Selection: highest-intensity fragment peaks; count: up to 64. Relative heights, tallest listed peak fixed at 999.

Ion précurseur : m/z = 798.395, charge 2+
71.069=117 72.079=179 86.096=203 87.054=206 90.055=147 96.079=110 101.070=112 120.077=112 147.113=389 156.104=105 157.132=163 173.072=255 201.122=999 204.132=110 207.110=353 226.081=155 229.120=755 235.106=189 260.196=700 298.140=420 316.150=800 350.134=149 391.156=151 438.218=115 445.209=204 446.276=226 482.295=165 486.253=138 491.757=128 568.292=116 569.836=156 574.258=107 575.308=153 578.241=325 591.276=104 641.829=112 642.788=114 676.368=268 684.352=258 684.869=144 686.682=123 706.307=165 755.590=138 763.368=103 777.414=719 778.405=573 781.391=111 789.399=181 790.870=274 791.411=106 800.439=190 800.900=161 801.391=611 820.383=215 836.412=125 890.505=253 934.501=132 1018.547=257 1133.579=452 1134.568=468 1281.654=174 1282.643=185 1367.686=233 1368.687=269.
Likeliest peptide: DLSFDQITTEWLK - confident, 99%
Calculated monoisotopic mass: 1594.7879 Da
Explained intensity: 58%
Bond coverage: 11 of 12
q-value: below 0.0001
Source protein: Helicase HerA central domain-containing protein (PP_4448, Q88EL4)
Neutral mass: 1594.775 Da
Assignments: 86.096 immonium L/I, 101.070 immonium Q, 147.113 y1, 201.122 a2, 229.120 b2, 235.106 internal SF, 260.196 y2, 298.140 b3-H2O, 316.150 b3, 350.134 internal SFD, 445.209 b4-H2O, 446.276 y3, 575.308 y4, 578.241 b5, 676.368 y5, 684.352 y11²⁺, 706.307 b6, 777.414 y6, 789.399 prec-H2O²⁺, 801.391 b7-H2O, 890.505 y7, 1018.547 y8, 1133.579 y9, 1367.686 y11, 1368.687 y11+i

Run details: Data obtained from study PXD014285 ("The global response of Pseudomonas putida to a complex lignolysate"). The sample under study is from Pseudomonas putida KT2440. Sample details: strain: KT2440; material: cell pellet; time: 10 hours. The protease here was trypsin. Spectrometer: 6550 iFunnel Q-TOF LC/MS.